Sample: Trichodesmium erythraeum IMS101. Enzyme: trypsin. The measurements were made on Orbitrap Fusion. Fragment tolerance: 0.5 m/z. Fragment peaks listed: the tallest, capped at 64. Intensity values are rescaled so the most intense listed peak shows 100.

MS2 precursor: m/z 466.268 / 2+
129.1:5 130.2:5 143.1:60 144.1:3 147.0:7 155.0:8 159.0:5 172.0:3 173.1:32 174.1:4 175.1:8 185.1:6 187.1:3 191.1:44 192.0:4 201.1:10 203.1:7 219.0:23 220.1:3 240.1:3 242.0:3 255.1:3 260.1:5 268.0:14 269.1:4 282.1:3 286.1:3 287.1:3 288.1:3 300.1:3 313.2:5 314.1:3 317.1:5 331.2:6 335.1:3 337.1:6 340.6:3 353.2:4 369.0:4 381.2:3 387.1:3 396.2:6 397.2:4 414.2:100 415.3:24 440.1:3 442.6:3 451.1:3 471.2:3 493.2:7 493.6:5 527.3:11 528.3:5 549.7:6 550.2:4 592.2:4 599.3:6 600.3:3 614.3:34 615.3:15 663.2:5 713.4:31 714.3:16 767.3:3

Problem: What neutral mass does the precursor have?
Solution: Computed: 930.521 Da. Method: (m/z − 1.00728) × 2.

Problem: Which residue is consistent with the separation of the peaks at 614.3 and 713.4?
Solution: The step is 99.1; valine (V) has residue mass 99.1 and matches it.

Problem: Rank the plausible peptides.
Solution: SMVSLPGLK
Conf.: 0.99

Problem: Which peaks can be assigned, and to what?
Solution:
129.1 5 unassigned
130.2 5 unassigned
143.1 60 unassigned
144.1 3 unassigned
147.0 7 y_1
155.0 8 unassigned
159.0 5 unassigned
172.0 3 unassigned
173.1 32 unassigned
174.1 4 unassigned
175.1 8 unassigned
185.1 6 unassigned
187.1 3 unassigned
191.1 44 a_2
192.0 4 unassigned
201.1 10 b_2-H2O
203.1 7 unassigned
219.0 23 b_2
220.1 3 unassigned
240.1 3 unassigned
242.0 3 unassigned
255.1 3 unassigned
260.1 5 y_2
268.0 14 unassigned
269.1 4 unassigned
282.1 3 unassigned
286.1 3 unassigned
287.1 3 unassigned
288.1 3 unassigned
300.1 3 unassigned
313.2 5 unassigned
314.1 3 unassigned
317.1 5 y_3
331.2 6 unassigned
335.1 3 unassigned
337.1 6 unassigned
340.6 3 unassigned
353.2 4 unassigned
369.0 4 unassigned
381.2 3 unassigned
387.1 3 b_4-H2O
396.2 6 unassigned
397.2 4 unassigned
414.2 100 y_4
415.3 24 y_4 13C
440.1 3 unassigned
442.6 3 unassigned
451.1 3 unassigned
471.2 3 unassigned
493.2 7 unassigned
493.6 5 unassigned
527.3 11 y_5
528.3 5 unassigned
549.7 6 unassigned
550.2 4 unassigned
592.2 4 unassigned
599.3 6 unassigned
600.3 3 unassigned
614.3 34 y_6
615.3 15 b_6
663.2 5 unassigned
713.4 31 y_7
714.3 16 y_7 13C
767.3 3 b_8-H2O

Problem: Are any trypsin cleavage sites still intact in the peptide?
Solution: None present.

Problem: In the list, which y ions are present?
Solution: y1, y2, y3, y4, y5, y6 and y7.

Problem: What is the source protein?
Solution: Transcription termination/antitermination protein NusA (nusA, Q10XM1), residues 2 to 10.